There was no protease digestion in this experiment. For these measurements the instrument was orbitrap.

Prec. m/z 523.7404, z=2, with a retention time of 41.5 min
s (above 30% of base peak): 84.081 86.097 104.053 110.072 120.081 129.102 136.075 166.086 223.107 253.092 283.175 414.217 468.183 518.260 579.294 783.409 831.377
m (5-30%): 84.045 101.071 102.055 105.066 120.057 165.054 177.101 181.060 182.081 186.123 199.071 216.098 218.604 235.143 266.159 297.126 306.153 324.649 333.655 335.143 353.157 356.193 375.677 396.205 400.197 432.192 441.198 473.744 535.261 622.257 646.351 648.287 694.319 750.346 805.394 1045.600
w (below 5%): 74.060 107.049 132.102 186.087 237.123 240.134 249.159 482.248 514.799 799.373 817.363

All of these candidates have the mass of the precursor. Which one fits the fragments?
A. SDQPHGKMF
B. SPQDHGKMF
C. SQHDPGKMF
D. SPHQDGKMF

Final answer: C, SQHDPGKMF.

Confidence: firm, 99%
Annotated peaks: y(1) 166.09, y(2) 297.13, y(4) 482.25, y(5) 579.29, y(6) 694.32, y(7) 831.38, b(2) 216.10, b(3) 353.16, b(4) 468.18, b(6) 622.26, b(7) 750.35, b(7)++ 375.68, b(8)++ 441.20, b(2)-NH3 199.07, b(3)-H2O 335.14, b(8)-H2O++ 432.19, internal-GK 186.12, internal-HD 253.09, internal-PGK 283.18, internal-PGKM 414.22, imm Q-NH3 84.05, imm K-NH3 84.08, imm Q 101.07, imm M 104.05, imm H 110.07, imm F 120.08